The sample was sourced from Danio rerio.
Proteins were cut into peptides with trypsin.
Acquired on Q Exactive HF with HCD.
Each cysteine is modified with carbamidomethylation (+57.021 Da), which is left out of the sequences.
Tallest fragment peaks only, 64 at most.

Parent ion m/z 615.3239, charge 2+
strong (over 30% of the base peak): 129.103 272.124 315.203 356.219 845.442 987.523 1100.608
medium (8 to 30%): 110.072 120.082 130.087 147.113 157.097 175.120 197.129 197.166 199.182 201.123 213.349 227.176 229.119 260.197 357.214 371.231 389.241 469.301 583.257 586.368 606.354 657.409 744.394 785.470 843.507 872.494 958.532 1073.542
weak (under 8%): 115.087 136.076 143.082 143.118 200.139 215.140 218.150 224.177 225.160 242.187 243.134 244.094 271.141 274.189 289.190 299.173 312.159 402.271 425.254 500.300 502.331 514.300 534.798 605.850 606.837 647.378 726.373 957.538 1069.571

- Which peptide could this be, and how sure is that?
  {"GVDLTETAQPAK": "99%"}

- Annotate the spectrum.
  129.103 -> a2 | 130.087 -> y1-NH3 | 147.113 -> y1 | 157.097 -> b2 | 200.139 -> y2-H2O | 201.123 -> y2-NH3 | 218.150 -> y2 | 272.124 -> b3 | 299.173 -> y6-H2O 2+ | 315.203 -> y3 | 425.254 -> y4-H2O | 514.300 -> y5 | 726.373 -> y7-H2O | 744.394 -> y7 | 845.442 -> y8 | 958.532 -> y9 | 1073.542 -> y10
Likely also present: AAQDGANVVIAAK [z=2] - 143.082 -> b2 | 271.141 -> b3 | 289.190 -> y3 | 402.271 -> y4 | 957.538 -> y10